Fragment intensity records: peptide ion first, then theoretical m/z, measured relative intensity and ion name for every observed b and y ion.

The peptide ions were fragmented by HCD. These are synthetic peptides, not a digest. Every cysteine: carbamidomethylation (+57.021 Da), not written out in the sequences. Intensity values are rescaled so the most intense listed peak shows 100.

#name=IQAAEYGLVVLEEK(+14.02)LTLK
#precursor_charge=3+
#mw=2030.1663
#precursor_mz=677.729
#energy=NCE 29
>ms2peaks
	147.113 : 4 [y1+]
	242.150 : 40 [b2+]
	260.197 : 3 [y2+]
	313.187 : 12 [b3+]
	361.245 : 2 [y3+]
	384.224 : 2 [b4+]
	474.329 : 2 [y4+]
	543.842 : 2 [y9++]
	593.376 : 3 [y10++]
	616.439 : 3 [y5+]
	649.918 : 3 [y11++]
	678.429 : 13 [y12++]
	745.482 : 4 [y6+]
	759.961 : 20 [y13++]
	824.482 : 15 [y14++]
	846.436 : 1 [b8+]
	860.001 : 25 [y15++]
	874.524 : 7 [y7+]
	886.496 : 3 [b16++]
	895.519 : 100 [y16++]
	959.548 : 9 [y17++]
	987.608 : 11 [y8+]
	1086.677 : 12 [y9+]
	1185.745 : 8 [y10+]
	1298.829 : 1 [y11+]
	1355.851 : 4 [y12+]

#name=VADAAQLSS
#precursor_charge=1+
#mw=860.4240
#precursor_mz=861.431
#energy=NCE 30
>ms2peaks
	171.113 : 16 [b2+]
	193.082 : 18 [y2+]
	286.140 : 57 [b3+]
	306.166 : 8 [y3+]
	357.177 : 75 [b4+]
	428.214 : 100 [b5+]
	434.225 : 31 [y4+]
	505.262 : 5 [y5+]
	556.273 : 90 [b6+]
	669.357 : 54 [b7+]
	756.389 : 12 [b8+]

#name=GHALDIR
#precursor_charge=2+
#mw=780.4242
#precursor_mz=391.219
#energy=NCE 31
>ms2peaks
	175.119 : 18 [y1+]
	195.088 : 61 [b2+]
	266.125 : 16 [b3+]
	288.203 : 100 [y2+]
	362.709 : 7 [y6++]
	379.209 : 1 [b4+]
	403.230 : 3 [y3+]
	494.236 : 7 [b5+]
	516.314 : 8 [y4+]
	587.351 : 42 [y5+]

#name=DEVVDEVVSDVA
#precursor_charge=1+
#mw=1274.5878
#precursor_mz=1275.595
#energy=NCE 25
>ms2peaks
	245.077 : 11 [b2+]
	344.145 : 32 [b3+]
	443.214 : 39 [b4+]
	558.241 : 11 [b5+]
	687.283 : 73 [b6+]
	786.352 : 100 [b7+]
	885.420 : 42 [b8+]
	972.452 : 10 [b9+]
	1087.479 : 17 [b10+]

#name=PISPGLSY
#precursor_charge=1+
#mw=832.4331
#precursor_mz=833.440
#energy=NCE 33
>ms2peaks
	182.081 : 3 [y1+]
	211.144 : 12 [b2+]
	269.113 : 15 [y2+]
	298.176 : 24 [b3+]
	382.197 : 5 [y3+]
	395.229 : 2 [b4+]
	439.219 : 2 [y4+]
	452.250 : 9 [b5+]
	536.271 : 100 [y5+]
	565.334 : 9 [b6+]
	623.304 : 25 [y6+]
	652.366 : 4 [b7+]